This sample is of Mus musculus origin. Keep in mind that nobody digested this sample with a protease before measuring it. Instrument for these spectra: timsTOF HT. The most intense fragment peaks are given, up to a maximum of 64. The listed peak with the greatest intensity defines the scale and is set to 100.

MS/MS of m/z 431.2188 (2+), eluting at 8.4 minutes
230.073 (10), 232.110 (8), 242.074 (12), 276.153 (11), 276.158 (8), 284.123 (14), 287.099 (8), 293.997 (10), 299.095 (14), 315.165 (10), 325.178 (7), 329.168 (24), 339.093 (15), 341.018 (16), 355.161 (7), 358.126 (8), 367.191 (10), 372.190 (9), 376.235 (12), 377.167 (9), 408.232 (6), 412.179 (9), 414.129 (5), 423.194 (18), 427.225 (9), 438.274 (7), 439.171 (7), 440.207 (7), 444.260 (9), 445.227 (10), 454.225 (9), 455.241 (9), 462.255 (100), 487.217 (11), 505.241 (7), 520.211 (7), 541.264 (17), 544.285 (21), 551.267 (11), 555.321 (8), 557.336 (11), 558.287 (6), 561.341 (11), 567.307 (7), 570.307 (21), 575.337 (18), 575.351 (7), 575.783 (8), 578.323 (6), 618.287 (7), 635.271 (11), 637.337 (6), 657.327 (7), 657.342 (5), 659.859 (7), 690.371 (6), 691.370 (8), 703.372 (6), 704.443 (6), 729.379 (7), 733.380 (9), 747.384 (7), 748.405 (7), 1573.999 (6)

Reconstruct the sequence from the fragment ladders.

Precursor m/z 431.2188 at 2+ works out to 860.423 Da neutral mass.

For the y series, read from the C-terminus and start from water plus a proton (19.018):
y2 276.153: +257.135 = a gap, perhaps A + W, or E + K, or R + T
y4 462.255: +186.102 = a gap, perhaps S + V
y5 575.337: +113.082 = L/I
y6 690.371: +115.034 = D
y7 747.384: +57.013 = G
End of the y ladder to MH+: 114.05 = a mass that would fit N, or G + G

b series, reading in from the N-terminus, initial value a proton (1.007):
b(n) 287.099: +286.092 = residues left unassigned
b(n) 487.217: +200.118 = a gap, perhaps L/I + S, or T + V
Final b -> MH+ less water: 356.20 = residues left unassigned

Between the cleavages of b 487.217 and y 462.255, by the precursor mass: 87.03 = S
Between the cleavages of b 487.217 and y 276.153, by the precursor mass: 99.07 = V

So far the sequence reads [114.05 Da]GDLSV[257.135 Da], with masses in place of the unread parts. Leu and Ile weigh the same, so both are written L.

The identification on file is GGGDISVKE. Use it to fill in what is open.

- GG: calculated 114.043, observed 114.05
- KE: calculated 257.138, observed 257.135
Whole peptide: calculated 860.424 Da, measured 860.423.

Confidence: 0.99
Fragment ions: y4 (462.26); y5 (575.34); b6 (487.22); y2 (276.15); y5-H2O (557.34); y4-NH3 (445.23); b4 (287.10); y7 (747.38); y7-H2O (729.38); y6 (690.37)